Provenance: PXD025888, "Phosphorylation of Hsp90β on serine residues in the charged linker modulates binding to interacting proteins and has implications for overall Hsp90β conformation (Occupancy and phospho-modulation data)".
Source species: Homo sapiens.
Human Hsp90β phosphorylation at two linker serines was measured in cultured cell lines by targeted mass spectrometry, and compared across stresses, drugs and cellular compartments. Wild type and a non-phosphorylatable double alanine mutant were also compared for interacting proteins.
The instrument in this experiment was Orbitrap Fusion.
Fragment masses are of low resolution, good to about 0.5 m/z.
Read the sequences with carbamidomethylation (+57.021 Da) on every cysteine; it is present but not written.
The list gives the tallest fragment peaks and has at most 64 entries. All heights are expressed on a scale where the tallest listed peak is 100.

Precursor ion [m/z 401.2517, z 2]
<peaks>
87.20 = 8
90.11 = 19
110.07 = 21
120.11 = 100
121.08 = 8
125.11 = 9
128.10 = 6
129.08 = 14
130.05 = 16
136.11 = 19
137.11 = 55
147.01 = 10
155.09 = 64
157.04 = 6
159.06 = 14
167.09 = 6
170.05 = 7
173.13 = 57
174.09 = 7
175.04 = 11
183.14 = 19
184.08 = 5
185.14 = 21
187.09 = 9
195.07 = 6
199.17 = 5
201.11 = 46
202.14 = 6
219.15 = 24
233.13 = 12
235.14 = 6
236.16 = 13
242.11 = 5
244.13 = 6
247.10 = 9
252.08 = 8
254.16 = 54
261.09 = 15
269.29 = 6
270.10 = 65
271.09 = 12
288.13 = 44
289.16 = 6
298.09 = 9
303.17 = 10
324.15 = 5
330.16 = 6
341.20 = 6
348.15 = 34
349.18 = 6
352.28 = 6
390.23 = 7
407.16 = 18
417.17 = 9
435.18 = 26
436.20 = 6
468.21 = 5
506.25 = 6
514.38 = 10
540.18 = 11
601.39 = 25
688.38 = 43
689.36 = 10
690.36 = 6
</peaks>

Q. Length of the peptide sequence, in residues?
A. Length: 7 residues.

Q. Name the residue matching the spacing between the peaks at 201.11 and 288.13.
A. The interval measures 87.02 and matches serine (S), residue mass 87.03.

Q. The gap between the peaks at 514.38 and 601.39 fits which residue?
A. The residue matching the gap of 87.01 is serine (S), residue mass 87.03.

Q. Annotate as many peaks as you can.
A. {"155.09": "y1", "254.16": "y2", "514.38": "y4", "601.39": "y5", "688.38": "y6", "201.11": "b2", "288.13": "b3", "435.18": "b4", "137.11": "y1-H2O", "236.16": "y2-H2O", "183.14": "b2-H2O", "270.10": "b3-H2O", "417.17": "b4-H2O", "173.13": "a2", "407.16": "a4", "120.11": "imm. F", "436.20": "b4 13C", "689.36": "y6 13C"}

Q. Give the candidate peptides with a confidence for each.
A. LSSFIVK(+8)
Conf.: 99%